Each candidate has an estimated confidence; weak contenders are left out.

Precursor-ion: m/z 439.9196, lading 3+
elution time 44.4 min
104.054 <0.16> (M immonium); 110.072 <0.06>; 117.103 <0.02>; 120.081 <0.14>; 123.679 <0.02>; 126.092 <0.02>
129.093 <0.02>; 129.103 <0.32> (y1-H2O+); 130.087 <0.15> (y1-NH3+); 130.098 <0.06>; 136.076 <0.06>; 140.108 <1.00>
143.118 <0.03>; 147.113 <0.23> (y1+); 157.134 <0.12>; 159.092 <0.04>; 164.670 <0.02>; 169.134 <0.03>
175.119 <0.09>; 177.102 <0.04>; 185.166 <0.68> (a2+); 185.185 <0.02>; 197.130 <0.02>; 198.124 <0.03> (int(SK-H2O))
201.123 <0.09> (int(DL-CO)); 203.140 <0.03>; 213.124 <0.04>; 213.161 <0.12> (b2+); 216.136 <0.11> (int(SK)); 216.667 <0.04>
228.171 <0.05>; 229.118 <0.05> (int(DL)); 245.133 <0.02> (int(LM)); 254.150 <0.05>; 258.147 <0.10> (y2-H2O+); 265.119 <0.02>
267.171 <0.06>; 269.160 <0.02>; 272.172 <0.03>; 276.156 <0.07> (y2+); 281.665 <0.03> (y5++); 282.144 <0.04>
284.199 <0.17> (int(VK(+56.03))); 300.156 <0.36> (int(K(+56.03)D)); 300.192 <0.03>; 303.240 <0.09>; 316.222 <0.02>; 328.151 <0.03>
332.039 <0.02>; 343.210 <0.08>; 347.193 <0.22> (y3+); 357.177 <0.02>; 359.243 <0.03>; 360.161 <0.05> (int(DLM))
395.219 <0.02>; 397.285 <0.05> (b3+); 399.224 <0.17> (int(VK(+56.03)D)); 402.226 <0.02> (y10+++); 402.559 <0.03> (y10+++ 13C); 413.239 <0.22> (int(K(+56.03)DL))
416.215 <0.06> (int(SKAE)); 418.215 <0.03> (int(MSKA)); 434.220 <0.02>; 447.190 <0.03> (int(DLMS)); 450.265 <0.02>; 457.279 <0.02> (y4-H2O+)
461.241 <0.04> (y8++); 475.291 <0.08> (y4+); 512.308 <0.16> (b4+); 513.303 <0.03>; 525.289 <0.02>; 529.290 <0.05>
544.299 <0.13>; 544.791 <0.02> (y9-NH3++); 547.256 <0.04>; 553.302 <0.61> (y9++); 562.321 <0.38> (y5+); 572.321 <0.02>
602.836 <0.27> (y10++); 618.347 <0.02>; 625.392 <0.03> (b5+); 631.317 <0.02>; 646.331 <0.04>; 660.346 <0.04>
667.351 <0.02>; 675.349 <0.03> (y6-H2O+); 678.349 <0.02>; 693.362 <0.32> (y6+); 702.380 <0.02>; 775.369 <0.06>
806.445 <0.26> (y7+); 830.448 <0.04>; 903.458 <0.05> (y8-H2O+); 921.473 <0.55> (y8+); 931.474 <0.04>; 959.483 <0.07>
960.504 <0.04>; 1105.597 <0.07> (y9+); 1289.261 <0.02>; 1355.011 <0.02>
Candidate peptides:
1) IVK(+56.03)DLMSKAEK | 0.90
Formula: C58H104N14O18S
Precursor mass error: -0.3 ppm
Share of listed intensity explained: 66%
Organism: Homo sapiens

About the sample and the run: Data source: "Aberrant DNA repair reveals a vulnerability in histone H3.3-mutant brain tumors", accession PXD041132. The sample analysed here came from Homo sapiens. Protease used: trypsin. The fragmentation method was HCD, and the measurements were made on Q Exactive HF.